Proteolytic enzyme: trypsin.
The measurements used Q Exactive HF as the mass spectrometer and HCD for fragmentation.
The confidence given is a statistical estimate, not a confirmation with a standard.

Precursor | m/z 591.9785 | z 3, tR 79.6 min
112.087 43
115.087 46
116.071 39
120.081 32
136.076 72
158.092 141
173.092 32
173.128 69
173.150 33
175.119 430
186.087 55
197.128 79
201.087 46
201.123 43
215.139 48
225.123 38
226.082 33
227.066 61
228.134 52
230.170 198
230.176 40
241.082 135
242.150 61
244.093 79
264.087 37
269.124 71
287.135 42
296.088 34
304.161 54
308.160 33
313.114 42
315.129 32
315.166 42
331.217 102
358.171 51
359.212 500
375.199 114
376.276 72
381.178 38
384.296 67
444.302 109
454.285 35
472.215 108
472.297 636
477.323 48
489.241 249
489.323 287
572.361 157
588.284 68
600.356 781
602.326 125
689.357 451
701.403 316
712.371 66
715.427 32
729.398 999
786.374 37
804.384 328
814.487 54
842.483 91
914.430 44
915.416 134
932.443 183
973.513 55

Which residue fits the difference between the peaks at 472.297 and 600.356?
The distance between the peaks is 128.059, which fits the residue mass of glutamine (Q), 128.059.

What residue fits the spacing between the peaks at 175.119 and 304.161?
Gap: 129.042 | Match: glutamate (E) | Residue mass: 129.043

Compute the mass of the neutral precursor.
1772.914 Da, the result of (m/z minus 1.00728) times 3.

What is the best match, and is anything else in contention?
(tmt)-ELQELQDSLNAER 99%

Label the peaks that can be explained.
immonium R-NH3: 112.087
y1-NH3: 158.092
AE-CO internal: 173.092
SL-CO internal: 173.128
y1: 175.119
NA internal: 186.087
AE internal: 201.087
SL internal: 201.123
LN internal: 228.134
tag ion: 230.170
LQ internal: 242.150
QD internal: 244.093
y2-NH3: 287.135
y2: 304.161
NAE internal: 315.129
SLN internal: 315.166
a1: 331.217
y3-NH3: 358.171
b1: 359.212
y3: 375.199
a2: 444.302
b2-H2O: 454.285
y4-NH3: 472.215
b2: 472.297
y4: 489.241
a3: 572.361
b3: 600.356
y5: 602.326
y6: 689.357
a4: 701.403
b4-NH3: 712.371
b4: 729.398
y7-H2O: 786.374
y7: 804.384
a5: 814.487
b5: 842.483
y8-H2O: 914.430
y8-NH3: 915.416
y8: 932.443

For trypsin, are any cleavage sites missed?
Missed cleavages: none.

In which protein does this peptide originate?
Nucleoprotein TPR (TPR, P12270), residues 1234 to 1246.